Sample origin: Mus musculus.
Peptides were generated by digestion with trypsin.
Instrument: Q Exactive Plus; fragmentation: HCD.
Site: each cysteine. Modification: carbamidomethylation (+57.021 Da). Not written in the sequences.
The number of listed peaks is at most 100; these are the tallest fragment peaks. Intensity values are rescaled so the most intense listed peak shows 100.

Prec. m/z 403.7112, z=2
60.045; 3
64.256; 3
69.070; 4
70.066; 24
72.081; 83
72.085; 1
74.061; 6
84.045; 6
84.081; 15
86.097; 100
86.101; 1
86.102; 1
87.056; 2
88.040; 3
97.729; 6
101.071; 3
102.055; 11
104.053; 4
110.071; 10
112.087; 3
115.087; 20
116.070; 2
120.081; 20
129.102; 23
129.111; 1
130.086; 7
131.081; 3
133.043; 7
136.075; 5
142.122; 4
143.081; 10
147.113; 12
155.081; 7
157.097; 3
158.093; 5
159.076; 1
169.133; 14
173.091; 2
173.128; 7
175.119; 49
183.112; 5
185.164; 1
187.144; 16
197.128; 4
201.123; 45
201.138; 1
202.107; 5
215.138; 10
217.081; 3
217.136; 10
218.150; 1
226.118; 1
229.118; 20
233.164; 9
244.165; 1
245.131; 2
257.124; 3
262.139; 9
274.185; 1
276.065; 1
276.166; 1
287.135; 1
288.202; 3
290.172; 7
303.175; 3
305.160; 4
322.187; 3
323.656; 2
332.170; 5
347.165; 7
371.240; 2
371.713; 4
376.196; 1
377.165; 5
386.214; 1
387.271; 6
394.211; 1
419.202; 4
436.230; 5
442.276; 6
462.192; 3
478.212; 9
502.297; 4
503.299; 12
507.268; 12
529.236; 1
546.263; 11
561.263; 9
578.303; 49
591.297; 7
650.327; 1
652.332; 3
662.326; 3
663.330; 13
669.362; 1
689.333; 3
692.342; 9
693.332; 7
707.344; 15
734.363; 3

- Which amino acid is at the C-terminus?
  It is arginine (R).

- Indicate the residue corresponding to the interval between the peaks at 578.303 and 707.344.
  gap=129.041; residue=glutamate (E); residue mass=129.043

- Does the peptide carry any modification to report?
  Modifications to report: none.

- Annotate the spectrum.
  175.119 = y1+ +R, 322.187 = y2+ +F, 436.230 = y3+ +N, 507.268 = y4+ +A, 578.303 = y5+ +A, 707.344 = y6+ +E, 229.118 = b2+ +VE, 158.093 = y1-NH3+, 305.160 = y2-NH3+, 419.202 = y3-NH3+, 689.333 = y6-H2O+, 201.123 = a2+, 257.124 = int(AAN), 72.081 = Imm-V, 84.045 = Imm-E-H2O, 87.056 = Imm-N, 102.055 = Imm-E, 112.087 = Imm-R-NH3, 120.081 = Imm-F

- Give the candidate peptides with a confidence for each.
  VEAANFR
Confidence: 0.99